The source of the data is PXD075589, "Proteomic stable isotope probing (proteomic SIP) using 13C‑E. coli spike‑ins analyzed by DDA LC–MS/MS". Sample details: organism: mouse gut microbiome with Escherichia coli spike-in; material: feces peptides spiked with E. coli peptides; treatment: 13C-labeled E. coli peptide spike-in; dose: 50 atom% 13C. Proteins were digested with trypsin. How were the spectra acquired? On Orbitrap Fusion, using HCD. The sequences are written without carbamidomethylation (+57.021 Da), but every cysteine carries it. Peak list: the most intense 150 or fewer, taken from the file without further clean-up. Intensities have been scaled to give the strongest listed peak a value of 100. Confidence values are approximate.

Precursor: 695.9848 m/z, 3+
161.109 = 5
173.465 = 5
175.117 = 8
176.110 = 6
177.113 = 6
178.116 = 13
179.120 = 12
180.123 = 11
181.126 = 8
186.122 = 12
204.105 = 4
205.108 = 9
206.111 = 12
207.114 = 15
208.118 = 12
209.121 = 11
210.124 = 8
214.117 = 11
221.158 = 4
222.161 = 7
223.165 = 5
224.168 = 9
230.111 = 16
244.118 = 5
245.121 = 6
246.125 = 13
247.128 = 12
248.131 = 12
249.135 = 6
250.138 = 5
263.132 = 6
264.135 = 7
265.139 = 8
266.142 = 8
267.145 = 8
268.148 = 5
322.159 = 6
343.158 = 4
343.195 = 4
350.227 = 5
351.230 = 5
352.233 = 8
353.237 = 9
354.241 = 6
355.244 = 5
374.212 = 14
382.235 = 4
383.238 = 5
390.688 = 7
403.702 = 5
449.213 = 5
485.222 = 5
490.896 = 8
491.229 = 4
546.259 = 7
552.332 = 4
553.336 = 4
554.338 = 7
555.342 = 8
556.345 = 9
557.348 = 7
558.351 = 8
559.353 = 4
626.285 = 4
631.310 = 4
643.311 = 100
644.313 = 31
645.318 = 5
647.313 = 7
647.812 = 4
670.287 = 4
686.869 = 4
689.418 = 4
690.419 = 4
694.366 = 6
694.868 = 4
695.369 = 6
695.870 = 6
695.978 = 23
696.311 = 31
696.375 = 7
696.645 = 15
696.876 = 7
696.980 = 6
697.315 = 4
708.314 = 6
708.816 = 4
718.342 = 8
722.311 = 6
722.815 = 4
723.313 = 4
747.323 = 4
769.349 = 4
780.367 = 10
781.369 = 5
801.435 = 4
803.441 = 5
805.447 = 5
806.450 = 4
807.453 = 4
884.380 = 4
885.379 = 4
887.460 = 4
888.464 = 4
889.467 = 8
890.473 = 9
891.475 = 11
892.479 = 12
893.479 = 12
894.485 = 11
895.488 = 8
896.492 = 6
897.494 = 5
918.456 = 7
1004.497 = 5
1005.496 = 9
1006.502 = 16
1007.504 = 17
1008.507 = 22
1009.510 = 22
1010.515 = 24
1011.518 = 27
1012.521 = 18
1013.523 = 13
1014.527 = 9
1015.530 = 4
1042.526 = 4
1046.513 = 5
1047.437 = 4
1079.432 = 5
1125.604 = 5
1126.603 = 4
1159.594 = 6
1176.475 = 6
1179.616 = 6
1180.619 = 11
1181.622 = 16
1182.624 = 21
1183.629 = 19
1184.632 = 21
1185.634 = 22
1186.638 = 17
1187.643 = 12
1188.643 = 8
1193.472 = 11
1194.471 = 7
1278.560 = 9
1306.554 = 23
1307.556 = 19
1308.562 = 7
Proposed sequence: VNNDDRDSYNLHPGDAQR (confidence 99%)
PTMs: none
Molecular formula: C84H128N30O33
Bonds covered: 9 of 17
Termini: one end was not made by the enzyme
Fragment matches: 175.117 y(1), 186.122 a(2), 214.117 b(2), 245.121 y(4)²⁺, 322.159 y(6)²⁺, 374.212 y(3), 390.688 y(7)²⁺, 546.259 y(5), 626.285 y(6)-NH3, 643.311 y(6), 644.313 y(6)+i, 645.318 y(6)+2i, 695.978 precursor³⁺, 696.311 precursor³⁺+i, 696.645 precursor³⁺+2i, 696.980 precursor³⁺+3i, 722.311 b(12)²⁺, 722.815 b(12)²⁺+i, 723.313 b(12)²⁺+2i, 780.367 y(7), 781.369 y(7)+i, 1079.432 b(9), 1193.472 b(10), 1194.471 b(10)+i, 1278.560 a(11), 1306.554 b(11), 1307.556 b(11)+i, 1308.562 b(11)+2i